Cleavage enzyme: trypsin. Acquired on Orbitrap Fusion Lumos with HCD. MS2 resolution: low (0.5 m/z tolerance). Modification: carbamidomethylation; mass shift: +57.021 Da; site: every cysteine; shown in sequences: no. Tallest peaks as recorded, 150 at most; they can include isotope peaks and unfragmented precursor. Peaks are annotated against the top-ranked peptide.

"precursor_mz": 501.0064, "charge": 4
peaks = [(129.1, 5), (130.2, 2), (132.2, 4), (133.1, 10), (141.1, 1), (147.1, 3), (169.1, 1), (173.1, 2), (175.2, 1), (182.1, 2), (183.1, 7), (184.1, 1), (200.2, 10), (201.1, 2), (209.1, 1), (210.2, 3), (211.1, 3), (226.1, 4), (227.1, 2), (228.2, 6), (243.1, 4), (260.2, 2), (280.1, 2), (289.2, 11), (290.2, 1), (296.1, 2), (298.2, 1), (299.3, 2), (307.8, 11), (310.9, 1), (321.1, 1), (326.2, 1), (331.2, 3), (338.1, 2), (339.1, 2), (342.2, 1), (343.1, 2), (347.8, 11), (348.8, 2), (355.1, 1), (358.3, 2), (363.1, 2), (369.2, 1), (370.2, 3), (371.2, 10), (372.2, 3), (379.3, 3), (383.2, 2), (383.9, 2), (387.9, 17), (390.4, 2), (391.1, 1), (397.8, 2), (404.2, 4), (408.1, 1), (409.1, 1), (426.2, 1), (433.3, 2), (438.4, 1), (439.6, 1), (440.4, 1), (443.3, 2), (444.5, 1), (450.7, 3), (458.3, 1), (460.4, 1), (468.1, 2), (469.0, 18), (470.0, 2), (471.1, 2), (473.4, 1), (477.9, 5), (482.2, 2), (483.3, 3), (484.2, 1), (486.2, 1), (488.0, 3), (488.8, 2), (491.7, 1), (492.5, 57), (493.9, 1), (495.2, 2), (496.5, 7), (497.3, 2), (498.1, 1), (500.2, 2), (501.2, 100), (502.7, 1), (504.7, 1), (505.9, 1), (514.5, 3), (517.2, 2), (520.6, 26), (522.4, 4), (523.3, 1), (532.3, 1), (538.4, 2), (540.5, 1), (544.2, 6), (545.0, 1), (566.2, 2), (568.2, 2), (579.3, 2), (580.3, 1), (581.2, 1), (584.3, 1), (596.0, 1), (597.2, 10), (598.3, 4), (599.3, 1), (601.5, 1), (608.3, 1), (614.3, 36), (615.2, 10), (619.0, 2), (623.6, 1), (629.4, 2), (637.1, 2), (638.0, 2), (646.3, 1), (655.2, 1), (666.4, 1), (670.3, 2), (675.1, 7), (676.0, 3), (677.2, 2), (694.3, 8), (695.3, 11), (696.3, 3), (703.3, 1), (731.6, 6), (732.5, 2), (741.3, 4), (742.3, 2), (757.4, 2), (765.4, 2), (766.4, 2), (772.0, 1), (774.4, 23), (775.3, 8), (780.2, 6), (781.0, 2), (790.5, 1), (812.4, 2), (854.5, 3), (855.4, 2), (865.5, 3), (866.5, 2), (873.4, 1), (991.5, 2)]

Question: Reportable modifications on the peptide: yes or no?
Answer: None to report.

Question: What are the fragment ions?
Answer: y1 +K = 147.1, y3 +SE = 363.1, y5 +PH = 597.2, y6 +P = 694.3, y6 2+ = 347.8, y7 +A = 765.4, y9 +PE = 991.5, y13 2+ = 675.1, y14 2+ +L = 731.6, y15 2+ +P = 780.2, y15 3+ = 520.6, y16 3+ +A = 544.2, b2 +NQ = 243.1, y1-H2O = 129.1, y5 13C = 598.3

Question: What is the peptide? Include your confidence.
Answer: NQEAPLGTKAPEAPPHSEK (confidence 99%)

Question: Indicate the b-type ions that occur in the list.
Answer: b2.